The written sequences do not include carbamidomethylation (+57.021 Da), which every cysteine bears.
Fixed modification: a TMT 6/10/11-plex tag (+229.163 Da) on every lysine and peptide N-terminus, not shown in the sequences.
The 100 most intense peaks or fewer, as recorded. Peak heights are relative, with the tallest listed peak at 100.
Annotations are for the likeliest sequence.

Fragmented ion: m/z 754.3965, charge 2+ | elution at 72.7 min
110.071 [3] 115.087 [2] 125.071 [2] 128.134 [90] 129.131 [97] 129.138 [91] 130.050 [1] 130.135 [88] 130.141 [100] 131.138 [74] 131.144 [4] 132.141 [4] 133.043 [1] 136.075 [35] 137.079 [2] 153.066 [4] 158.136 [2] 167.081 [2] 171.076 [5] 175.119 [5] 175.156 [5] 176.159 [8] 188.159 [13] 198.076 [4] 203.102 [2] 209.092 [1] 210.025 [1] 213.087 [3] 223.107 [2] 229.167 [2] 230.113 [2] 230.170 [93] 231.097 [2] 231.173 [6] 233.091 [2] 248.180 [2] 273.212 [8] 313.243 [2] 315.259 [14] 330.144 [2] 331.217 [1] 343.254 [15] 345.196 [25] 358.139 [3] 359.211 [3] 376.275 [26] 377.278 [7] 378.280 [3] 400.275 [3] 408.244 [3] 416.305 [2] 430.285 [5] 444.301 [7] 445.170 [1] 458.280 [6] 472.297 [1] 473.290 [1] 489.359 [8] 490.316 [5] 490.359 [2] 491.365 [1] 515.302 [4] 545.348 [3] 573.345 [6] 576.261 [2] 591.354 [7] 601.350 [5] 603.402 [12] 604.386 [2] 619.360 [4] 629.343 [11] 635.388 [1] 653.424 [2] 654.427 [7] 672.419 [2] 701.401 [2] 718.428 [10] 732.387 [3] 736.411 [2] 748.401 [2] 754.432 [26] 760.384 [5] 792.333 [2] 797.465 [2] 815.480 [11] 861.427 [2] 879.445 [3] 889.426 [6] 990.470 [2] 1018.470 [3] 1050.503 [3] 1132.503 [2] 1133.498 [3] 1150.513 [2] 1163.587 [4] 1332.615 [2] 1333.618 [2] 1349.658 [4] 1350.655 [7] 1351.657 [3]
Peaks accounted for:
ion	m/z
reporter ion	128.134
reporter ion	129.131
reporter ion	129.138
reporter ion	130.135
reporter ion	130.141
reporter ion	131.138
reporter ion	131.144
reporter ion 13C	132.141
intact tag	230.170
intact tag 13C	231.173
b1	345.196
y1	376.275
y1 13C	377.278
y1 13C2	378.280
a2	430.285
b2	458.280
y2-NH3	473.290
y2	490.316
b3	515.302
y3-H2O	601.350
y3	619.360
b4	629.343
a5	732.387
y4	748.401
b5	760.384
y5-H2O	861.427
y5	879.445
b6	889.426
a7	990.470
b7	1018.470
y7	1050.503
b8	1132.503
b8 13C	1133.498
y8	1163.587
Rank 1: DLGNMEENK (confident)
Monoisotopic mass: 1506.7754 Da | Bonds covered: 8 of 8 | Protein match: CD166 antigen (ALCAM, Q13740) | Protein's organism: Homo sapiens | Residues the ladder does not order: none

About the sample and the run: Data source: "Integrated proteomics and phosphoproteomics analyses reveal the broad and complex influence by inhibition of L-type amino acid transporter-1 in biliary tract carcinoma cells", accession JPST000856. The sample material stems from Homo sapiens. enzyme=trypsin. The instrument was Q Exactive.